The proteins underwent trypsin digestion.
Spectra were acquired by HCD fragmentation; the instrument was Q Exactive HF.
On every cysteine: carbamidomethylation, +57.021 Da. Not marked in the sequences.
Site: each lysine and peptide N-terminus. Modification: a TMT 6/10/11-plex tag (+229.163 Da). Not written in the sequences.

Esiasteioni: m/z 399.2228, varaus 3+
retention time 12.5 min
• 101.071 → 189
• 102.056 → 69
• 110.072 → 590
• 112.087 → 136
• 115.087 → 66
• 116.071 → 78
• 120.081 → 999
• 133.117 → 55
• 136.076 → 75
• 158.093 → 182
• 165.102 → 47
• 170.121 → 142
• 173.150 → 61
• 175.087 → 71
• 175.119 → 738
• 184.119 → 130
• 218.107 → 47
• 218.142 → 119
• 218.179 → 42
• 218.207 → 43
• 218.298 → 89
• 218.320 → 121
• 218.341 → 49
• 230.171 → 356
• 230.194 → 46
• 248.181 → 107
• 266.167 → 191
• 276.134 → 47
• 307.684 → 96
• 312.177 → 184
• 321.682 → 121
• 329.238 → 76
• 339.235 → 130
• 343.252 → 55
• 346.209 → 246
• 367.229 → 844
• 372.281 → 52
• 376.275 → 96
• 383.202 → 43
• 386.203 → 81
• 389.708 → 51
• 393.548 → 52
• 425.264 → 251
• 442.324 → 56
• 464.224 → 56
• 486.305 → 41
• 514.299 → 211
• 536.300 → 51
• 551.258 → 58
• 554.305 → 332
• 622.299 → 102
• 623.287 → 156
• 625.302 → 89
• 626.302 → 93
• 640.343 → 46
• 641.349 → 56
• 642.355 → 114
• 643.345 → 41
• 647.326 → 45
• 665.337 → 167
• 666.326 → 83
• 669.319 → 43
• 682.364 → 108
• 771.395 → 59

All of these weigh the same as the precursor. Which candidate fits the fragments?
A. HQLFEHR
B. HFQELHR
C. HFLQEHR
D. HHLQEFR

Answer: B

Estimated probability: 0.99
Marked peaks: 120.081 imm F, 367.229 b1, 175.119 y1, 110.072 imm H, 230.171 whole tag, 554.305 y4, 425.264 y3, 514.299 b2, 101.071 imm Q, 312.177 y2, 158.093 y1-17, 665.337 y5-17, 112.087 imm R-17, 339.235 a1, 184.119 b1(2+), 321.682 b3(2+), 642.355 b3, 682.364 y5, 386.203 b4(2+), 102.056 imm E, 771.395 b4, 393.548 precursor-17(3+), 536.300 y4-18, 276.134 internal-FQ, 486.305 a2